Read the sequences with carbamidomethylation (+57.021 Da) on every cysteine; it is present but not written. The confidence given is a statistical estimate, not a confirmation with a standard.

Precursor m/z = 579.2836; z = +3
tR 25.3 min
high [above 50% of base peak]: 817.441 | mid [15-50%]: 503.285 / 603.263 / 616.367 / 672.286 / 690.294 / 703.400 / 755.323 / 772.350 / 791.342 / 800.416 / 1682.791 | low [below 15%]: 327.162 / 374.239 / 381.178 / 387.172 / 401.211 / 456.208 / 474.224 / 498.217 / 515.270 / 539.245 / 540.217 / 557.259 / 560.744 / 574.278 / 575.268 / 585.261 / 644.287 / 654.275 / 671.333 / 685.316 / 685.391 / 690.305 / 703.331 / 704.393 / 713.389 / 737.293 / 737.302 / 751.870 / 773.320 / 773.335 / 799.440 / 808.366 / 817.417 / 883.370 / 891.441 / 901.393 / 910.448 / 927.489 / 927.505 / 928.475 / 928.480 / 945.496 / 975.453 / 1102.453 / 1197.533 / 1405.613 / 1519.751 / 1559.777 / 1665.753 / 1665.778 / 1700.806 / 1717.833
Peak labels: 374.239: y3 +NIK, 503.285: y4 +E, 616.367: y5 +L, 703.400: y6 +S, 817.441: y7 +N, 945.496: y8 +Q, 1519.751: y13, 474.224: b4, 603.263: b5 +E, 690.294: b6 +S, 791.342: b7 +T, 560.744: b10++ +QNS, 685.391: y6-H2O, 800.416: y7-NH3, 927.489: y8-H2O, 928.475: y8-NH3, 515.270: y9-NH3++, 751.870: y13-NH3++, 327.162: b3-H2O, 456.208: b4-H2O, 672.286: b6-H2O, 773.335: b7-H2O, 387.172: b7-H2O++, 901.393: b8-H2O, 575.268: a5
Potential peptides:
1. DTKEESTQNSLENIK: 0.99
Modified residues: none; Backbone bonds with an ion: 10 of 14; Neutral mass: 1734.829 Da; Cleavage: one end was not made by the enzyme; Order not shown by the fragments: D1-T2, K3-E4, N13-K15

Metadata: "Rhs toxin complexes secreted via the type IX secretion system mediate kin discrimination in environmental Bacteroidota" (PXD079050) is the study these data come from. Organism: Chryseobacterium nematophagum. Sample conditions: material: culture supernatant (secreted proteins); genotype: wild type; time: overnight culture; extract: TCA precipitation. Digest: trypsin. The experiment used timsTOF HT as its mass spectrometer.